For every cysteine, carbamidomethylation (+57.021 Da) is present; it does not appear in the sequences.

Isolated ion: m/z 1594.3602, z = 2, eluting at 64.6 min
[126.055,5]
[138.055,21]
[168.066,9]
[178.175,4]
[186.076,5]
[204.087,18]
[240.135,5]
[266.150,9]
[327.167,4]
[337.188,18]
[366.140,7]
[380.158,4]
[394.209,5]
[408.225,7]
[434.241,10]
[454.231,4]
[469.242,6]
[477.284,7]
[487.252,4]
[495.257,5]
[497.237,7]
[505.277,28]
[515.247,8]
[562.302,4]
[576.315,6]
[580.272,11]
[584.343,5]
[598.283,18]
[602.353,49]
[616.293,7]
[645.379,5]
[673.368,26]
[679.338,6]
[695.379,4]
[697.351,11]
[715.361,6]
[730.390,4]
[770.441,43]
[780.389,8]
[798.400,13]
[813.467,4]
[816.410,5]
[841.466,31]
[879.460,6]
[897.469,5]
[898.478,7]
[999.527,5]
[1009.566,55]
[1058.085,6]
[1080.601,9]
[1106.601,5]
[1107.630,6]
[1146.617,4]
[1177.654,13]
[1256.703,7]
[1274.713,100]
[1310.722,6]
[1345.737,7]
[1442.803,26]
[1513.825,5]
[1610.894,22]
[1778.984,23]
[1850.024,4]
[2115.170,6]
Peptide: EAASGVTVTVTGPPAAPAPAPAPPAPAAPAPGTLSK 0.99
Elemental formula: C143H231N37O45
Error: +4.2 ppm
Backbone bonds with an ion: 18 of 35
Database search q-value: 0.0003
Protein: Voltage-dependent calcium channel gamma-8 subunit (Cacng8, Q8VHW2)
Protein positions: 371-406
Protein's organism: Mus musculus
Measured neutral mass: 3186.706 Da
Stretches of unproven order: E1-V6, V10-G12, P13-A15, P17-A18, P26-A27, P29-A30, P31-K36
Ion assignments:
- y14, 1274.713
- y11, 1009.566
- y6, 602.353
- y8, 770.441
- y9, 841.466
- internal PPAAPA, 505.277
- y16, 1442.803
- y20, 1778.984
- y18, 1610.894
- internal PPAA, 337.188
- b7-H2O, 598.283
- b9-H2O, 798.400
- y13, 1177.654
- b8-H2O, 697.351
- internal PPAAP, 434.241
- internal PPA, 266.150
- y12, 1080.601
- b6, 515.247
- internal PAAPA, 408.225
- y15, 1345.737
- b7, 616.293
- b6-H2O, 497.237
- y14-H2O, 1256.703
- y24, 2115.170
- y24++, 1058.085
- b8, 715.361
- y17, 1513.825
- y6-H2O, 584.343
- b10-H2O, 897.469
- internal PAA, 240.135
- b9, 816.410
- a6, 487.252
- y21, 1850.024
- internal APGT, 327.167

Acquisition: Conditions of this sample: organism: Mus musculus; material: brain; treatment: sialidase. Proteins were digested with trypsin. The instrument was Orbitrap Fusion Lumos, and the fragmentation method was HCD.